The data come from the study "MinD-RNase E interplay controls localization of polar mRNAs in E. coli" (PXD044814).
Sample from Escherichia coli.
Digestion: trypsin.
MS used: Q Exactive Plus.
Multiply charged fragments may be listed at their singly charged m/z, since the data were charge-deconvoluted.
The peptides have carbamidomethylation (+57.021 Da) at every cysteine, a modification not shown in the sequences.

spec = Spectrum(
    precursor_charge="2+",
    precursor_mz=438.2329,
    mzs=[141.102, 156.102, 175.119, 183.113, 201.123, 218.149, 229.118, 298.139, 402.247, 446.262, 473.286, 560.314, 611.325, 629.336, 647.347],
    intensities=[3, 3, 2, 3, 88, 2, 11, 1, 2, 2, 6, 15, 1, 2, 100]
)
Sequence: DISSANLR, 0.99
Chemical formula: C35H62N12O14
Theoretical neutral mass: 874.4508 Da
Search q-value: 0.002
Protein: Uncharacterized protein YggE (yggE, P0ADS7)
Location: 85-92
Protein's organism: Escherichia coli
Order not fixed by the main ion series: D1-I2, N6-L7
Ion assignments: 175.119 -> y1+, 402.247 -> y3+, 473.286 -> y4+, 560.314 -> y5+, 647.347 -> y6+, 229.118 -> b2+, 629.336 -> y6-H2O+, 298.139 -> b3-H2O+, 201.123 -> a2+